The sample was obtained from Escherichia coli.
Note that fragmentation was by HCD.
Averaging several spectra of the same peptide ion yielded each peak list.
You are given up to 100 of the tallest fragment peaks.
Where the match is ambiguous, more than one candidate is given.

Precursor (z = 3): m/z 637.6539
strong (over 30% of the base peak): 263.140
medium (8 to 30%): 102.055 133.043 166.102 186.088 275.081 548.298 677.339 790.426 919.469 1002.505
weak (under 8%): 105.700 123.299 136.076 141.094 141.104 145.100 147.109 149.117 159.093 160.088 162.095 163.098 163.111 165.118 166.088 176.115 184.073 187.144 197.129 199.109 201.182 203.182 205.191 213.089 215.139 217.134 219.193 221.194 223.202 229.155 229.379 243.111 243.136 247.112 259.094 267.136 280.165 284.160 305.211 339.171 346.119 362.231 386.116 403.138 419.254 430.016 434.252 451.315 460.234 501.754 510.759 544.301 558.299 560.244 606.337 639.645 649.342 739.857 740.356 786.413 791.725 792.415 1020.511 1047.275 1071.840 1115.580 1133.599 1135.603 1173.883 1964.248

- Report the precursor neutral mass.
  1909.940 Da, calculated as (m/z − 1.00728) × 3.

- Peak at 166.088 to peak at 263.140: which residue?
  Taking the difference yields 97.052, in agreement with proline (P), residue mass 97.053.

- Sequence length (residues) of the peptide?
  Its length is 15 residues.

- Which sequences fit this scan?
  [iTRAQ8plex]-GGEELETLC[Carbamidomethyl]NAGIPF (0.99)

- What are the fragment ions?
  102.06 = E immonium; 133.04 = C(cam) immonium; 166.09 = y1; 186.09 = internal NA; 187.14 = internal TL-CO; 197.13 = internal TL-H2O; 215.14 = internal TL; 243.11 = internal NAG; 243.14 = internal EL; 259.09 = internal EE; 263.14 = y2; 275.08 = internal C[Carbamidomethyl]N; 305.21 = tag ion; 346.12 = internal C[Carbamidomethyl]NA; 362.23 = b1; 403.14 = internal C[Carbamidomethyl]NAG; 419.25 = b2; 548.30 = b3; 649.34 = a4; 677.34 = b4; 790.43 = b5; 919.47 = b6; 1002.51 = b7-H2O; 1020.51 = b7; 1115.58 = b8-H2O; 1133.60 = b8